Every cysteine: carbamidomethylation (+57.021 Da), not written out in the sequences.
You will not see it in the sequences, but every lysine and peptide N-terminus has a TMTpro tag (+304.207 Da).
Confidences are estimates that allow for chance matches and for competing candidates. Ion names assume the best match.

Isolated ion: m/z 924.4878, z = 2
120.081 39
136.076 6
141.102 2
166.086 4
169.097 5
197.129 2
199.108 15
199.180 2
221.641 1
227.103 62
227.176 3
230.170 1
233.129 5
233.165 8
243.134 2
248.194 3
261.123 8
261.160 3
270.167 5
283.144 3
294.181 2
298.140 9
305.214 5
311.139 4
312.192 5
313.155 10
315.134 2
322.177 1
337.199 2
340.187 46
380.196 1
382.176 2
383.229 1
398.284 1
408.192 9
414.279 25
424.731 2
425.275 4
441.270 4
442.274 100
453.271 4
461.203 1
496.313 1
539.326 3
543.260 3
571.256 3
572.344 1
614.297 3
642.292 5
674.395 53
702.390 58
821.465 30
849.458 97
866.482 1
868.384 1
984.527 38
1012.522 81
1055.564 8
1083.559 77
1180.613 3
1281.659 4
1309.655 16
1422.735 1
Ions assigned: [(442.274, "b1"), (849.458, "b4"), (1012.522, "b5"), (1083.559, "b6"), (227.103, "int. PE"), (702.390, "b3"), (674.395, "a3"), (340.187, "int. PEL"), (120.081, "imm(F)"), (984.527, "a5"), (821.465, "a4"), (414.279, "a1"), (1309.655, "b8"), (199.108, "int. PE-CO"), (313.155, "y2"), (408.192, "int. PYF"), (298.140, "int. APE"), (1055.564, "a6"), (233.165, "int. LF-CO"), (261.123, "int. PY"), (136.076, "imm(Y)"), (169.097, "int. AP"), (233.129, "int. PY-CO"), (305.214, "intact tag"), (642.292, "int. PYFYA"), (453.271, "int. PELL"), (1281.659, "a8"), (166.086, "y1"), (311.139, "int. YF"), (261.160, "int. LF"), (539.326, "b2"), (571.256, "int. PYFY"), (227.176, "int. LL"), (1180.613, "b7"), (283.144, "int. YF-CO"), (199.180, "int. LL-CO"), (382.176, "int. FYA"), (243.134, "int. EL"), (141.102, "int. AP-CO"), (322.177, "int. PEL-H2O"), (1422.735, "b9"), (461.203, "int. YAPE")]
Best candidate: HPYFYAPELLFF [99%]
Elemental formula: C89[13C]7H127N15[15N]2O20; Calculated monoisotopic mass: 1846.9619 Da; Error: -0.5 ppm; Source protein: Albumin (ALB, P02768); Position in protein: 170-181; Observed mass: 1846.961 Da; Peptide ends: one end was not made by the enzyme; Residues whose order the peaks leave open: none

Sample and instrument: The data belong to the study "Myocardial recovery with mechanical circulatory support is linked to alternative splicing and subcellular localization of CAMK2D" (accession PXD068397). Source organism: Homo sapiens. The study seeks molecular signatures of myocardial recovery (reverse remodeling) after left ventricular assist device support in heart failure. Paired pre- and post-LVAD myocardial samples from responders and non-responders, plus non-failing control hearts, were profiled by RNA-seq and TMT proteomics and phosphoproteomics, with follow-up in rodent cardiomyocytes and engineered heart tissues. Digestion was done with trypsin. Instrument used: Q Exactive HF-X. Processing: isotope clusters collapsed and converted to charge 1; other peaks left as measured.